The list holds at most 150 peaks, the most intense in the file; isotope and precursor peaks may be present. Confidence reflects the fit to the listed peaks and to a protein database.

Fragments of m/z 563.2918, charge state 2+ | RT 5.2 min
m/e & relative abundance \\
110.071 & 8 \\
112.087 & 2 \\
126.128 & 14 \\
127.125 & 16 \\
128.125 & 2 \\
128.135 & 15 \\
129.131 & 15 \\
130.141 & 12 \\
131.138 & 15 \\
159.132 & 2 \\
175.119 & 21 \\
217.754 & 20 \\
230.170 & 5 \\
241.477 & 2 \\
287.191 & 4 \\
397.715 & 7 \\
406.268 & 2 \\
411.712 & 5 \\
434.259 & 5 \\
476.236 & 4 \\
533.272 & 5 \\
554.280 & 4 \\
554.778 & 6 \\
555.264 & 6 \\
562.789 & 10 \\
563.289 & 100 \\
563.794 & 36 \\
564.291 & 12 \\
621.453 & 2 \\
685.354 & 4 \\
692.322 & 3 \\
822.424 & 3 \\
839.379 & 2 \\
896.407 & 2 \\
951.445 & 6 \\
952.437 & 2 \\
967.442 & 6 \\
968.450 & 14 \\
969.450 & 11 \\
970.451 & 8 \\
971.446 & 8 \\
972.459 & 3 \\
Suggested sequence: (tmt)-GFHGGHER
ID confidence: firm, 98%
PTMs: a TMT 6/10/11-plex tag on the N-terminus
Formula: C46[13C]4H73N16[15N]O13
Precursor error: +1.1 ppm
Cleavages seen: 6 of 7
Protein: La ribonucleoprotein domain family, member 6 (Predicted) (Larp6, A6J549)
Residues: 480-487
Taxon: Rattus norvegicus
Precursor neutral mass: 1124.569 Da
Order not shown by the fragments: none
Ions assigned:
563.289: precursor^2+
563.794: precursor^2+ M+1
175.119: y1
127.125: tag reporter
131.138: tag reporter
129.131: tag reporter
128.135: tag reporter
126.128: tag reporter
130.141: tag reporter
564.291: precursor^2+ M+2
110.071: H immonium
554.778: precursor-NH3^2+
555.264: y5
951.445: b7
230.170: whole tag
411.712: b6^2+
434.259: b2
476.236: b7^2+
554.280: precursor-H2O^2+
685.354: b5
287.191: b1
692.322: y6
822.424: b6
112.087: R-NH3 immonium
839.379: y7
406.268: a2
128.125: tag reporter

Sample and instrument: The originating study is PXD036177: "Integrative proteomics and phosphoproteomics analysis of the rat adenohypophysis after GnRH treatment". Sample organism: Rattus norvegicus. Conditions of this sample: material: adenohypophysis; multiplexed conditions: negative control and GnRH (gonadorelin) treated. Digestion enzyme: trypsin. The spectra come from Q Exactive HF, and fragmentation was by HCD.